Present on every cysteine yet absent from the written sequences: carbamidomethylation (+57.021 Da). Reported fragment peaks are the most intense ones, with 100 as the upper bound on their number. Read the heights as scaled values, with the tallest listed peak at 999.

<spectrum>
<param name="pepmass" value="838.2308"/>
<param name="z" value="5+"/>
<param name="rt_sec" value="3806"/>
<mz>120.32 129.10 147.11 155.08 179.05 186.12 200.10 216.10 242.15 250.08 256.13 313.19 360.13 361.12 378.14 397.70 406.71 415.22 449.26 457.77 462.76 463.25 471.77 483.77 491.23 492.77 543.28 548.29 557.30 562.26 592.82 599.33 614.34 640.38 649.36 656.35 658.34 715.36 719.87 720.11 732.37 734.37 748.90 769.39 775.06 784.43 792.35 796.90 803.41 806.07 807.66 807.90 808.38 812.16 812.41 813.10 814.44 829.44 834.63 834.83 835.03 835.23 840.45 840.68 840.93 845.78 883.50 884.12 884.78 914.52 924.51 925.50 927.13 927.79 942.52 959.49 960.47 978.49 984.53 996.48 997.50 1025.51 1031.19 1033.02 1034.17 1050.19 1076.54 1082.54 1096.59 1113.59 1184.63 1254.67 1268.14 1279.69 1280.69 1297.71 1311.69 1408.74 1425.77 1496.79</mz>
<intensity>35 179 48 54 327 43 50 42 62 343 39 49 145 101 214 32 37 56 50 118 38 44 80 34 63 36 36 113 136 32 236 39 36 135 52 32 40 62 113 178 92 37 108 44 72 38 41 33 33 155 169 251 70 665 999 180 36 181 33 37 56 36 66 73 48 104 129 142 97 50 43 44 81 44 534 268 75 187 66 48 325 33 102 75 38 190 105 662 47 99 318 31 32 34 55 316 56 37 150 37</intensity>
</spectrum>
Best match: KVKEESQLPGTGGPEDVLQPVQRAEAERPEEQAEASGLK
Reliability: good
Also possible: none
Monoisotopic mass: 4186.1142 Da
Precursor mass error: +0.8 ppm
Explained intensity: 45%
Protein match: A-kinase anchor protein 12 (AKAP12, Q02952)
Protein positions: 1049-1087
Taxon: Homo sapiens
Annotation: 129.10: y1-H2O; 147.11: y1; 155.08: int PG; 200.10: int QA; 216.10: int SQ; 242.15: int QL; 256.13: int PGT; 406.71: b7-NH3(2+); 415.22: b7(2+); 462.76: b8-H2O(2+); 463.25: b8-NH3(2+); 471.77: b8(2+); 599.33: b11(2+); 614.34: b5; 656.35: b13(2+); 658.34: y7-NH3; 732.37: y20(3+); 769.39: b15(2+); 775.06: y21(3+); 812.41: b7-NH3; 829.44: b7; 834.63: prec-H2O(5+); 834.83: prec-NH3(5+); 835.03: prec-NH3(5+) isotope; 835.23: prec-NH3(5+) 2nd isotope; 845.78: y23(3+); 884.12: y24(3+); 924.51: b8-H2O; 925.50: b8-NH3; 927.13: y25(3+); 942.52: b8; 959.49: y26(3+); 978.49: y27(3+); 997.50: y28(3+); 1031.19: y29(3+); 1050.19: y30(3+); 1082.54: y31(3+); 1096.59: b10; 1254.67: b12; 1268.14: y23(2+); 1311.69: b13; 1408.74: b14

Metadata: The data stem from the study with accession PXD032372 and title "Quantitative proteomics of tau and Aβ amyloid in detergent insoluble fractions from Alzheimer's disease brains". Sample species: Homo sapiens. Sample conditions: material: frontal cortex; clinical group: Alzheimer's disease. Cleaved with Lys-N. Acquisition details: instrument Orbitrap Eclipse, fragmentation HCD.